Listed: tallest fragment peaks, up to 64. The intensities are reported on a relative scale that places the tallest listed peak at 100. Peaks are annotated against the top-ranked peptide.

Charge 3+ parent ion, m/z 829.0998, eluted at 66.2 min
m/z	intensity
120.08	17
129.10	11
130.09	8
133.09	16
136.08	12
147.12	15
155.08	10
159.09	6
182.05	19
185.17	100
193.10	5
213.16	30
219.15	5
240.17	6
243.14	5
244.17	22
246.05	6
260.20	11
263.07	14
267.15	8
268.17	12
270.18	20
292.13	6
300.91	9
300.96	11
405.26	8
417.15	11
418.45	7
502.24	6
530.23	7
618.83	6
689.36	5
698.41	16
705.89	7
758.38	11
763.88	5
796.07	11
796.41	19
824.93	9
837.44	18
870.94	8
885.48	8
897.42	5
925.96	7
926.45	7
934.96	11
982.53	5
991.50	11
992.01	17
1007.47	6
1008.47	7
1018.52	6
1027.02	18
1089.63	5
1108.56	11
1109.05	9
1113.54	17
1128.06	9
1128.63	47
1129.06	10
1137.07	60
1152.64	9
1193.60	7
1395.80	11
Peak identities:
mz,ion
147.12,y1 +K
260.20,y2 +I
837.44,y8
1108.56,y11 +GVD
934.96,y18++
991.50,y19++ +I
1027.02,y20++ +A
1137.07,y22++ +GY
758.38,y22+++
1193.60,y23++ +I
796.07,y23+++
213.16,b2 +VI
270.18,b3 +G
129.10,y1-H2O
130.09,y1-NH3
925.96,y18-H2O++
926.45,y18-NH3++
1018.52,y20-NH3++
1128.06,y22-H2O++
185.17,a2
155.08,int PG
268.17,int PGL
292.13,int GYA
120.08,imm(F)
136.08,imm(Y)
796.41,y23+++ iso1
992.01,y19++ iso1
Top candidate: VIGYAIENVPGLLGVDGGFMANIK plus a calcium ion in place of two protons (+37.947 Da), site not determined
Chance of being right: 40%
Competing matches: something unlisted (prob. 60%)
Observed mass: 2484.278 Da

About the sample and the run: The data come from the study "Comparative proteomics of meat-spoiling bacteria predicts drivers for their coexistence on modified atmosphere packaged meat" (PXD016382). Experimental condition: material: bacterial cells; medium: meat simulation medium; time: exponential growth phase. The proteins had been digested by trypsin. Which instrument and fragmentation? Q Exactive HF-X and HCD.